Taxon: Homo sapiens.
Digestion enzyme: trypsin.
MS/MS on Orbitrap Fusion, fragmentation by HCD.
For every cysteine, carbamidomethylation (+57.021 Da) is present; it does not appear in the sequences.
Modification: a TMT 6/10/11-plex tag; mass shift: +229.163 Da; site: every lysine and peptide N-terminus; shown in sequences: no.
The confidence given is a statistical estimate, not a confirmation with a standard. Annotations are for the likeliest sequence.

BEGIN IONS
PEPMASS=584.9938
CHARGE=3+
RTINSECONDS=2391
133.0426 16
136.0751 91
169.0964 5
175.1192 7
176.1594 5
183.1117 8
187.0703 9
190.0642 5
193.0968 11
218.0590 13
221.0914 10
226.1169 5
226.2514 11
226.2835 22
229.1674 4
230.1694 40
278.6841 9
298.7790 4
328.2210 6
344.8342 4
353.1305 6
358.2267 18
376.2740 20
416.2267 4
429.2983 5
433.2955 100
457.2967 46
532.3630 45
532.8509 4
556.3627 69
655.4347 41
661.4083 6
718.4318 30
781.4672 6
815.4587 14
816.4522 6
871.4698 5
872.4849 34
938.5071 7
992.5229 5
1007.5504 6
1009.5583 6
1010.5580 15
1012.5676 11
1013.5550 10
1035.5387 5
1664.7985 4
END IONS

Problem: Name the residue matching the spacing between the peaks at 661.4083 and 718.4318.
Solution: The match is glycine (G): gap 57.0235, residue mass 57.0215.

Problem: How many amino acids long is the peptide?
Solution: Its length is 12 residues.

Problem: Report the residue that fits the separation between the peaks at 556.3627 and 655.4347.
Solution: The match is valine (V): gap 99.0720, residue mass 99.0684.

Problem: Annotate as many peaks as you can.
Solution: 133.0426 = imm. C(cam), 136.0751 = imm. Y, 187.0703 = internal GE, 190.0642 = internal CG-CO, 193.0968 = internal GY-CO, 218.0590 = internal CG, 221.0914 = internal GY, 230.1694 = tag ion, 358.2267 = b1, 376.2740 = y1, 429.2983 = a2, 433.2955 = y2, 457.2967 = b2, 532.3630 = y3, 556.3627 = b3, 655.4347 = b4, 661.4083 = y4, 718.4318 = y5, 815.4587 = b5, 872.4849 = b6, 938.5071 = y7, 1007.5504 = a7, 1035.5387 = b7

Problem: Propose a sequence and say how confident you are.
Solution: QVVVCGYGEVGK
Confidence: firm, 99%